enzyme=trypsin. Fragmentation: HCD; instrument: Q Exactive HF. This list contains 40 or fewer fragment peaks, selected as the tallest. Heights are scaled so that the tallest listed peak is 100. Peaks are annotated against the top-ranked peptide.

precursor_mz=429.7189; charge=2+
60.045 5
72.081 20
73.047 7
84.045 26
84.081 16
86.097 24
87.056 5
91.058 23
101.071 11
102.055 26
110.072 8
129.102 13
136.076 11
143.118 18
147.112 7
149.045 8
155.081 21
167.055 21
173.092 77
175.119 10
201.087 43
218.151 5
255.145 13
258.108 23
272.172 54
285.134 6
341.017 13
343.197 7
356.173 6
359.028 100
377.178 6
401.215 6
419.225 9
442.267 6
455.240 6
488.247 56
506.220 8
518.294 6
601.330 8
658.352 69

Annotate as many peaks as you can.
175.12 = y1 +R, 272.17 = y2 +P, 401.22 = y3 +E, 488.25 = y4 +S, 601.33 = y5 +I, 658.35 = y6 +G, 201.09 = b2 +AE, 258.11 = b3 +G, 255.15 = y2-NH3, 173.09 = a2, 60.05 = immonium S, 84.05 = immonium E-H2O, 86.10 = immonium L/I, 102.06 = immonium E

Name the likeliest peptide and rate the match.
AEGISEPR 0.99
Probably co-isolated: HFAVNSQESDR/3 at m/z 430.53, with 285.13 = b2, 356.17 = b3, 377.18 = y3, 455.24 = b4, 506.22 = y4